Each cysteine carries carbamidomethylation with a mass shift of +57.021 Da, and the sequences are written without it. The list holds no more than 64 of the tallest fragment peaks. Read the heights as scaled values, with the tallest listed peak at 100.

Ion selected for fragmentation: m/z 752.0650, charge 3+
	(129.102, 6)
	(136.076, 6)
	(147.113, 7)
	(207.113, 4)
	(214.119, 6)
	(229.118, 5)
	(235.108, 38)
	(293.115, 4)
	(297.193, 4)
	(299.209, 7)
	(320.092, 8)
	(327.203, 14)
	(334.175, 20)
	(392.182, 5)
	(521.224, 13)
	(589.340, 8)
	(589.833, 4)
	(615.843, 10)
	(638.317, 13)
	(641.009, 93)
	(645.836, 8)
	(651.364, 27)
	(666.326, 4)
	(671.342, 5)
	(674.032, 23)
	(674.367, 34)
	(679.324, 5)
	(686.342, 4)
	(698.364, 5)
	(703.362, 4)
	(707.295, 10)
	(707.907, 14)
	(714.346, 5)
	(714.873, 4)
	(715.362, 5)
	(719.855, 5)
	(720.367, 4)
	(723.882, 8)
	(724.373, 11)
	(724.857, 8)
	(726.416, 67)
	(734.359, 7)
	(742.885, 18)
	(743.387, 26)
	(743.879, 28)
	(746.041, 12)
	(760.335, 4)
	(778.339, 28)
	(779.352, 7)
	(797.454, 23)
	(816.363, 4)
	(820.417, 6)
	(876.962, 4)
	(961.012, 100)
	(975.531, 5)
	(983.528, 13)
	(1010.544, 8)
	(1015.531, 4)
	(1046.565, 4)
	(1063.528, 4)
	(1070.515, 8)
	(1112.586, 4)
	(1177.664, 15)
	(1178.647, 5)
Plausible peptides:
- YAVPALEAHCVEFLTKHLR (60%)
Observed mass: 2253.173 Da
Labelled peaks:
	(129.102, 6) = unknown
	(136.076, 6) = imm. Y
	(147.113, 7) = unknown
	(207.113, 4) = a2
	(214.119, 6) = unknown
	(229.118, 5) = unknown
	(235.108, 38) = b2
	(293.115, 4) = unknown
	(297.193, 4) = unknown
	(299.209, 7) = unknown
	(320.092, 8) = unknown
	(327.203, 14) = unknown
	(334.175, 20) = b3
	(392.182, 5) = unknown
	(521.224, 13) = unknown
	(589.340, 8) = unknown
	(589.833, 4) = unknown
	(615.843, 10) = unknown
	(638.317, 13) = unknown
	(641.009, 93) = y16+++
	(645.836, 8) = unknown
	(651.364, 27) = unknown
	(666.326, 4) = unknown
	(671.342, 5) = unknown
	(674.032, 23) = y17+++
	(674.367, 34) = y17+++ isotope
	(679.324, 5) = unknown
	(686.342, 4) = unknown
	(698.364, 5) = unknown
	(703.362, 4) = unknown
	(707.295, 10) = unknown
	(707.907, 14) = unknown
	(714.346, 5) = unknown
	(714.873, 4) = unknown
	(715.362, 5) = unknown
	(719.855, 5) = unknown
	(720.367, 4) = unknown
	(723.882, 8) = unknown
	(724.373, 11) = unknown
	(724.857, 8) = unknown
	(726.416, 67) = unknown
	(734.359, 7) = unknown
	(742.885, 18) = unknown
	(743.387, 26) = unknown
	(743.879, 28) = unknown
	(746.041, 12) = unknown
	(760.335, 4) = unknown
	(778.339, 28) = unknown
	(779.352, 7) = unknown
	(797.454, 23) = unknown
	(816.363, 4) = unknown
	(820.417, 6) = y13++
	(876.962, 4) = y14++
	(961.012, 100) = y16++
	(975.531, 5) = unknown
	(983.528, 13) = unknown
	(1010.544, 8) = y17++
	(1015.531, 4) = unknown
	(1046.565, 4) = unknown
	(1063.528, 4) = unknown
	(1070.515, 8) = unknown
	(1112.586, 4) = unknown
	(1177.664, 15) = unknown
	(1178.647, 5) = unknown

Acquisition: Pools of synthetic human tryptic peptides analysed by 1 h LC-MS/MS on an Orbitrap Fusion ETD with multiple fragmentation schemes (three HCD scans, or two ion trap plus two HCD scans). Sample conditions: run type: standard. Acquired with HCD fragmentation. These are synthetic peptides, not a digest.